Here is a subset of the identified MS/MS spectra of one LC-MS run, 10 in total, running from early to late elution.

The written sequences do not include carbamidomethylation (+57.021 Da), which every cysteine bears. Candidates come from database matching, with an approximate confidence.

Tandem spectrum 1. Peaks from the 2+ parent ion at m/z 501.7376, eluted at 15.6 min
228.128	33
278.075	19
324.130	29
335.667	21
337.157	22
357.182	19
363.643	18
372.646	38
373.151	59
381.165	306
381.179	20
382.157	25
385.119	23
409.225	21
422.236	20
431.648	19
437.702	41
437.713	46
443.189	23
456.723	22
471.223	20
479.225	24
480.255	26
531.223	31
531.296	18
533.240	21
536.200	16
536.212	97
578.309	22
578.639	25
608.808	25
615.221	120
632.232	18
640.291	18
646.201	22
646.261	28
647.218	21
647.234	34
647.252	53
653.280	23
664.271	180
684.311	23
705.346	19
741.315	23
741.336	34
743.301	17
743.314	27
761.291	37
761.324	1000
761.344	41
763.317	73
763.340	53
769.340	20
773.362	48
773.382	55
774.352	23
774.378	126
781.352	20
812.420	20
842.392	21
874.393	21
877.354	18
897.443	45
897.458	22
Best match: GALPQNCDK
Match probability: 99%
Other possibilities: nothing close
Chemical formula: C40H67N13O15S; Calculated mass: 1001.4600 Da; Error: +0.6 ppm; Share of listed intensity explained: 56%; Precursor neutral mass: 1001.461 Da; Order not shown by the fragments: G1-A2, N6-C7, D8-K9
Ions assigned: 536.212 y4, 664.271 y5, 761.324 y6, 381.165 y6^2, 437.713 y7^2, 741.336 b7, 646.261 y5-18, 647.252 y5-17, 324.130 y5-17^2, 743.314 y6-18, 615.221 internal PQNCD

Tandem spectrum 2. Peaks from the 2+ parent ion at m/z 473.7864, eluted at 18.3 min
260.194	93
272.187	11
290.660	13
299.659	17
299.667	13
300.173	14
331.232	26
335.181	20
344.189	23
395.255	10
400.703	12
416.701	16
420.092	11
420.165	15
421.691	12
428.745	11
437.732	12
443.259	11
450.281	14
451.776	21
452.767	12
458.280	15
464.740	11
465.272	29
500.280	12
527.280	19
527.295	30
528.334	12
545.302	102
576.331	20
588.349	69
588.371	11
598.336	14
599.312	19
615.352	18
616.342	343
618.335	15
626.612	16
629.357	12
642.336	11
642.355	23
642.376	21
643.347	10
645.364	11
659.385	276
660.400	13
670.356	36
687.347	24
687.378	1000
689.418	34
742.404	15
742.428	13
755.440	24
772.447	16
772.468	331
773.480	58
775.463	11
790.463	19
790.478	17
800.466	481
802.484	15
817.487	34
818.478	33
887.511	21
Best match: RTLSSAAIK
Match probability: 99%
Other possibilities: nothing close
Chemical formula: C40H75N13O13; Calculated mass: 945.5607 Da; Error: -2.6 ppm; Share of listed intensity explained: 79%; Precursor neutral mass: 945.558 Da; Order not shown by the fragments: none
Ions assigned: 260.194 y2, 331.232 y3, 576.331 y6, 689.418 y7, 790.463 y8, 458.280 b4, 545.302 b5, 616.342 b6, 687.378 b7, 344.189 b7^2, 800.466 b8, 772.447 y8-18, 527.295 b5-18, 598.336 b6-18, 599.312 b6-17, 299.667 b6-18^2, 670.356 b7-17, 659.385 a7, 772.468 a8, 465.272 p-17^2

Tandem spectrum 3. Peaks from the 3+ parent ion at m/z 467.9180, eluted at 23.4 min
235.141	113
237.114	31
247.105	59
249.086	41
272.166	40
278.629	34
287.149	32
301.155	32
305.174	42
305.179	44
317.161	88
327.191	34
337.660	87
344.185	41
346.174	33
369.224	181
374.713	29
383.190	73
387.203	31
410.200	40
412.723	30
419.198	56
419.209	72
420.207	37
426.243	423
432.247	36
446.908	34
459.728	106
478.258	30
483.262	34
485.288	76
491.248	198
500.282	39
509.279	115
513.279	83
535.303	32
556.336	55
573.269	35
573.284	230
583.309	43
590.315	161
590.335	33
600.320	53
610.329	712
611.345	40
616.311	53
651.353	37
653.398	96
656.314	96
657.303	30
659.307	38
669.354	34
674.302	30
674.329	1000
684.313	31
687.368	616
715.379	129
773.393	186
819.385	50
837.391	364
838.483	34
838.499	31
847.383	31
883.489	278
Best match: TTMGKPVPVADTGK
Match probability: 99%
Other possibilities: nothing close
Chemical formula: C60H104N16O20S; Calculated mass: 1400.7334 Da; Error: -0.8 ppm; Share of listed intensity explained: 30%; Precursor neutral mass: 1400.732 Da; Order not shown by the fragments: M3-K5, T12-K14
Ions assigned: 305.179 y3, 420.207 y4, 491.248 y5, 590.315 y6, 687.368 y7, 344.185 y7^2, 883.489 y9, 600.320 y12^2, 616.311 b6, 715.379 b7, 573.284 y6-17, 287.149 y6-17^2, 669.354 y7-18, 483.262 b10-17^2, 317.161 internal MGK, 383.190 internal PVAD
Probable co-eluting peptide: VYTM(+15.99)GPPR (2+), giving 369.224 y3, 426.243 y4, 674.329 y6, 837.391 y7

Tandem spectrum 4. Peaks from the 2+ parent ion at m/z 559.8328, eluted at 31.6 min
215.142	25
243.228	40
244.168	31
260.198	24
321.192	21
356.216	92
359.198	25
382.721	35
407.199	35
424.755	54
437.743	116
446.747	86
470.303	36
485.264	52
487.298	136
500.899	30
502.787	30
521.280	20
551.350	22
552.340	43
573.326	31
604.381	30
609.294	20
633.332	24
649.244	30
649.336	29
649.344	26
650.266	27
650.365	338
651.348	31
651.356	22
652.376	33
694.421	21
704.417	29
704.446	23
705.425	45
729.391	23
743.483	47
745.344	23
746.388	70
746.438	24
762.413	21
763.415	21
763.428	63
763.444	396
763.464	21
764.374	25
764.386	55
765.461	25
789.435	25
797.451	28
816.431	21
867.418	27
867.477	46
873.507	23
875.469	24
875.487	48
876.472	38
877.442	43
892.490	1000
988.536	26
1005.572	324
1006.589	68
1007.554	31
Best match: ILELYSRPK
Match probability: 99%
Other possibilities: nothing close
Chemical formula: C52H87N13O14; Calculated mass: 1117.6495 Da; Error: +1.3 ppm; Share of listed intensity explained: 61%; Precursor neutral mass: 1117.651 Da; Order not shown by the fragments: S6-R7, P8-K9
Ions assigned: 244.168 y2, 487.298 y4, 650.365 y5, 763.444 y6, 892.490 y7, 446.747 y7^2, 1005.572 y8, 356.216 b3, 875.487 b7, 633.332 y5-17, 875.469 y7-17, 437.743 y7-18^2, 988.536 y8-17

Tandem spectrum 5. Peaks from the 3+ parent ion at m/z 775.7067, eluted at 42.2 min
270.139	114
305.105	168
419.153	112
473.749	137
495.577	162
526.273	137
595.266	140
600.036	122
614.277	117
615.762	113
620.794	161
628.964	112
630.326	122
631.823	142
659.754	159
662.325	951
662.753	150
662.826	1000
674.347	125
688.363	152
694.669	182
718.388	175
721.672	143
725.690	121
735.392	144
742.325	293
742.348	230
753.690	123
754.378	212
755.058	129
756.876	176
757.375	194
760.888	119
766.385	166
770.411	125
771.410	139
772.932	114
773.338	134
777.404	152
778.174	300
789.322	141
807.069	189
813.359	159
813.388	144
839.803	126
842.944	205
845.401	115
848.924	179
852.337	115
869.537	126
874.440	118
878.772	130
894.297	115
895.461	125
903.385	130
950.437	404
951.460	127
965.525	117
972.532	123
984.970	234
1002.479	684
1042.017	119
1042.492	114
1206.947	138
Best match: GWINYRPDPYIHAPM(+15.99)TYSK
Match probability: 90%
Other possibilities: nothing close
Chemical formula: C108H153N27O29S; Calculated mass: 2324.1048 Da; Error: -2.8 ppm; Share of listed intensity explained: 36%; Precursor neutral mass: 2324.098 Da; Order not shown by the fragments: G1-I3, N4-D8, P9-I11, P14-K19
Ions assigned: 742.348 y6, 813.388 y7, 950.437 y8, 662.325 y11^2, 984.970 y16^2, 1002.479 b8, 756.876 b12^2, 630.326 y11-64^2, 754.378 p-64^3, 662.826 y11^2 13C, 757.375 b12^2 13C

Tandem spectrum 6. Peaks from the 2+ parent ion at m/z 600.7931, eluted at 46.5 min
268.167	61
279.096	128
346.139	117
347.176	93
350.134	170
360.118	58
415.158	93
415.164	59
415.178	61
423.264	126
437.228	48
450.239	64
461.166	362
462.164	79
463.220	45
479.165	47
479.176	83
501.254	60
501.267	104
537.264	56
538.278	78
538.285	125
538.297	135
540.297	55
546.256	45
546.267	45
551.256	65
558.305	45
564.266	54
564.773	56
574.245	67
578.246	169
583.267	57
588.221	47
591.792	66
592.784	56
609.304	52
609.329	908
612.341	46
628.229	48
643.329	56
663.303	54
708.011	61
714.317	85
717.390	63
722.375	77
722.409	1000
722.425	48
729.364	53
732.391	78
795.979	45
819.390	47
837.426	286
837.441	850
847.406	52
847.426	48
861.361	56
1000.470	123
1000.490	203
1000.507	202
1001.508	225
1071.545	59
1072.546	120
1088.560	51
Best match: EAYDLADYIK
Match probability: 99%
Other possibilities: nothing close
Chemical formula: C55H81N11O19; Calculated mass: 1199.5710 Da; Error: +0.5 ppm; Share of listed intensity explained: 54%; Precursor neutral mass: 1199.572 Da; Order not shown by the fragments: Y8-K10
Ions assigned: 423.264 y3, 538.285 y4, 609.329 y5, 722.409 y6, 837.441 y7, 1000.507 y8, 1071.545 y9, 479.176 b4, 663.303 b6, 346.139 b3-18, 461.166 b4-18, 591.792 p-18^2, 350.134 internal AYD, 463.220 internal AYDL, 1001.508 y8 13C

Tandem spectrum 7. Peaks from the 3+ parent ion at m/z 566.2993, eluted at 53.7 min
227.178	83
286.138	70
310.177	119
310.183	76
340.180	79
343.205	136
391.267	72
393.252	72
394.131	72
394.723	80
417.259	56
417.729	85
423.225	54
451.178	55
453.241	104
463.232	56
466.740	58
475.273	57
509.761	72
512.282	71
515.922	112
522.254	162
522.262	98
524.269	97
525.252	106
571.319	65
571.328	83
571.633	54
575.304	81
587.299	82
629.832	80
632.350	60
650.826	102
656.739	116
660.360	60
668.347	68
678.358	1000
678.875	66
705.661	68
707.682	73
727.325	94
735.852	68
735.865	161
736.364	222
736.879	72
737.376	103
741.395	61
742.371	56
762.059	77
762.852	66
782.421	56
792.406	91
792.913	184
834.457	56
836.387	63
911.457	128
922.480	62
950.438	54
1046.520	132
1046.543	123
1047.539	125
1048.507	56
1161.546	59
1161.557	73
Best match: LLDPPLHEFLPDYK
Match probability: 99%
Other possibilities: nothing close
Chemical formula: C82H121N17O22; Calculated mass: 1695.8872 Da; Error: -6.6 ppm; Share of listed intensity explained: 35%; Precursor neutral mass: 1695.876 Da; Order not shown by the fragments: P5-L6, F9-L10, P11-D12, Y13-K14
Ions assigned: 310.177 y2, 522.254 y4, 782.421 y6, 911.457 y7, 1048.507 y8, 629.832 y10^2, 678.358 y11^2, 735.865 y12^2, 792.406 y13^2, 227.178 b2, 423.225 internal LDPP, 736.364 y12^2 13C

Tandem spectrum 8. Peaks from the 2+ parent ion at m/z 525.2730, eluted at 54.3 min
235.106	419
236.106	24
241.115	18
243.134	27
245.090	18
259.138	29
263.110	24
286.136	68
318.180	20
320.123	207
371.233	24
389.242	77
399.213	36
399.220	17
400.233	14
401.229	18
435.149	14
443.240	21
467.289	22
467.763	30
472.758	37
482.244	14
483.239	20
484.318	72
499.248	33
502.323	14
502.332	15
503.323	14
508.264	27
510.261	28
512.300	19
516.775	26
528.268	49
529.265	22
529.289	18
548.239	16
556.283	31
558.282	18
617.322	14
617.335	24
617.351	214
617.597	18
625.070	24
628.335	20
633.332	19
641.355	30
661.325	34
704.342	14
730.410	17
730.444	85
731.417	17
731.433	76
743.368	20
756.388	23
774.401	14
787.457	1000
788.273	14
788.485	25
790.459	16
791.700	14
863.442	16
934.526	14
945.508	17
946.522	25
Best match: DFGLDILEK
Match probability: 90%
Other possibilities: nothing close
Chemical formula: C48H76N10O16; Calculated mass: 1048.5441 Da; Error: -12.0 ppm; Share of listed intensity explained: 69%; Precursor neutral mass: 1048.531 Da; Order not shown by the fragments: E8-K9
Ions assigned: 389.242 y3, 502.323 y4, 617.351 y5, 730.444 y6, 787.457 y7, 934.526 y8, 467.763 y8^2, 320.123 b3, 548.239 b5, 661.325 b6, 774.401 b7, 371.233 y3-18, 484.318 y4-18, 245.090 b2-18, 756.388 b7-18, 235.106 a2, 516.775 p-17^2, 243.134 internal LE, 318.180 internal FGL

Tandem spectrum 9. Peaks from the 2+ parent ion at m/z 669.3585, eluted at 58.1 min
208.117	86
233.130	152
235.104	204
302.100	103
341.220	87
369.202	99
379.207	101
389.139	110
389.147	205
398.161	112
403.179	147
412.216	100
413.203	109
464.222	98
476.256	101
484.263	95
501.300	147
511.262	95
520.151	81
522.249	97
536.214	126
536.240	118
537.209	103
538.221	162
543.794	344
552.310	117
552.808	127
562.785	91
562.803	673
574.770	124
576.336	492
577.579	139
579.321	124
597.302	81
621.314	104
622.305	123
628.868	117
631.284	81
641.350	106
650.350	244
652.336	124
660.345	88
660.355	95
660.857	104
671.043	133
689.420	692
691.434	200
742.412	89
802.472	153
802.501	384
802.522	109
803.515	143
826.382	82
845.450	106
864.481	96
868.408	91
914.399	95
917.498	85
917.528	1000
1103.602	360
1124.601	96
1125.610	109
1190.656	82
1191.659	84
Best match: FSWDLINTTLK
Match probability: 99%
Other possibilities: nothing close
Chemical formula: C63H96N14O18; Calculated mass: 1336.7027 Da; Error: -0.2 ppm; Share of listed intensity explained: 45%; Precursor neutral mass: 1336.702 Da; Order not shown by the fragments: N7-K11
Ions assigned: 576.336 y5, 689.420 y6, 802.501 y7, 917.528 y8, 1103.602 y9, 552.310 y9^2, 1190.656 y10, 235.104 b2, 536.214 b4, 543.794 y9-17^2, 403.179 b3-18, 631.284 b5-18, 660.355 p-18^2, 660.857 p-17^2, 341.220 internal LIN, 389.147 internal SWD, 552.808 y9^2 13C, 1191.659 y10 13C

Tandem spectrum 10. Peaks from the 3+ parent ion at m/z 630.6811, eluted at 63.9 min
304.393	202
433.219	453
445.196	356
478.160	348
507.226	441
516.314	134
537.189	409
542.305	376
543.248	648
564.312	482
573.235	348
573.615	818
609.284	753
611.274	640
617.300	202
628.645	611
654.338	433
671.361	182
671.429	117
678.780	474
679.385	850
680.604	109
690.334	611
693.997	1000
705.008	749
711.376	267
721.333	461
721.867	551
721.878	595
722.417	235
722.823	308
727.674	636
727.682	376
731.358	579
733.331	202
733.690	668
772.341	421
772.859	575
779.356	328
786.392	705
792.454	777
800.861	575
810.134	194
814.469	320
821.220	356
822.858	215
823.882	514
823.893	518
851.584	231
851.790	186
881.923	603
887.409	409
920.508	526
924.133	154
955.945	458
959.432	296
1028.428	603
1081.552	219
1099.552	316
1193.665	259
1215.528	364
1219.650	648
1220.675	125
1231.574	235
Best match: IDDTILGLEQLYGIAQK
Match probability: 90%
Other possibilities: nothing close
Chemical formula: C85H140N20O28; Calculated mass: 1889.0146 Da; Error: +3.6 ppm; Share of listed intensity explained: 14%; Precursor neutral mass: 1889.021 Da; Order not shown by the fragments: I1-T4, G7-E9, G13-K17
Ions assigned: 516.314 y5, 679.385 y6, 792.454 y7, 920.508 y8, 1219.650 y11, 445.196 b4, 671.361 b6, 1081.552 b10-17, 1193.665 b11-18

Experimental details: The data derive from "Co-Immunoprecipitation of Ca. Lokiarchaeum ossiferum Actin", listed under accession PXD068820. The origin of the sample is Candidatus Lokiarchaeum ossiferum. The study asks which proteins interact with the archaeal actin homologue (Lokiactin) in the Asgard archaeon Candidatus Lokiarchaeum ossiferum, as part of work on actin-dependent protrusion dynamics and crawling motility. Formaldehyde-crosslinked enrichment cultures were lysed, and Lokiactin complexes were immunoprecipitated with an anti-Lokiactin antibody, with IgG beads as the negative control, in replicate pull-downs. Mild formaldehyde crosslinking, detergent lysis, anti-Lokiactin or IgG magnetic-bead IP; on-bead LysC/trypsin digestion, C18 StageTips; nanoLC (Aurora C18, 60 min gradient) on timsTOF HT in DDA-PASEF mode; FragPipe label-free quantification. Recorded for this sample: material: formaldehyde-crosslinked cell lysate; treatment: anti-Lokiactin antibody pull-down; extract: immunoprecipitation, on-bead digest. The protease used was trypsin. Acquisition was done on timsTOF HT.